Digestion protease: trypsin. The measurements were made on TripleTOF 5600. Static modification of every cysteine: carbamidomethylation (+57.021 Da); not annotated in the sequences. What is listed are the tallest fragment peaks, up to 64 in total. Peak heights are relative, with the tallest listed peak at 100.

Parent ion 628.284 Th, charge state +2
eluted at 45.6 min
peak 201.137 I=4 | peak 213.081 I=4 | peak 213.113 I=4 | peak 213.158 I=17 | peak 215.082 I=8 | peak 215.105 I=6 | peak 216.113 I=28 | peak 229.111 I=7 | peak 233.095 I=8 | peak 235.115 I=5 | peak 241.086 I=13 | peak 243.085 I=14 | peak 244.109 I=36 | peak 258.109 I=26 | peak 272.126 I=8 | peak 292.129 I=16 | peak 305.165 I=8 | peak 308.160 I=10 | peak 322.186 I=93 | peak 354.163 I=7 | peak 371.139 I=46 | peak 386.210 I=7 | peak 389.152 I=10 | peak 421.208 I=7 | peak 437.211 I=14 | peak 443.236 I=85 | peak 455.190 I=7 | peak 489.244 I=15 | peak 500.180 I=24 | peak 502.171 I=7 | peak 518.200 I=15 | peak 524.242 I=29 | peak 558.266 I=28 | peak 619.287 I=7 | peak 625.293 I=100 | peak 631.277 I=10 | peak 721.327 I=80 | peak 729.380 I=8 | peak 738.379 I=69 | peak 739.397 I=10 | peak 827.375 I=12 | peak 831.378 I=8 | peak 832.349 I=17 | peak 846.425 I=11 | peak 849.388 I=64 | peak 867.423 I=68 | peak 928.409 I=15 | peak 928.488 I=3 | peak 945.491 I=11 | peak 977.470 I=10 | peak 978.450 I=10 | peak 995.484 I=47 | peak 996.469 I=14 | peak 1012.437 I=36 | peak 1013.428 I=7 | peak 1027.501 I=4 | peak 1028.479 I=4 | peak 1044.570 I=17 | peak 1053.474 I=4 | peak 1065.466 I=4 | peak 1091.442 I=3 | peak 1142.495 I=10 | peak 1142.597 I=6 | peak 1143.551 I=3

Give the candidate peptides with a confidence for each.
EMQEITSDFR
Confidence: 0.99
Next best: none in contention

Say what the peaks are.
a2+	233.10
int. QE	258.11
y2-NH3+	305.17
y2+	322.19
b3-H2O+	371.14
b3+	389.15
y3+	437.21
y8-H2O++	489.24
b4-H2O+	500.18
b4+	518.20
y4+	524.24
prec-H2O++	619.29
y5+	625.29
b5+	631.28
y6+	738.38
y7+	867.42
y8-H2O+	977.47
y8-NH3+	978.45
y8+	995.48

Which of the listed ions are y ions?
y2, y3, y4, y5, y6, y7 and y8.

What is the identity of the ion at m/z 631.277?
At m/z 631.277: b5+, corresponding to the first 5 residues (EMQEI), charge 1+.

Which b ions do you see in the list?
b3, b4 and b5.

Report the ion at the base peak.
The peak at m/z 625.293 is assigned to y5+, which represents the last 5 residues (TSDFR), charge 1+.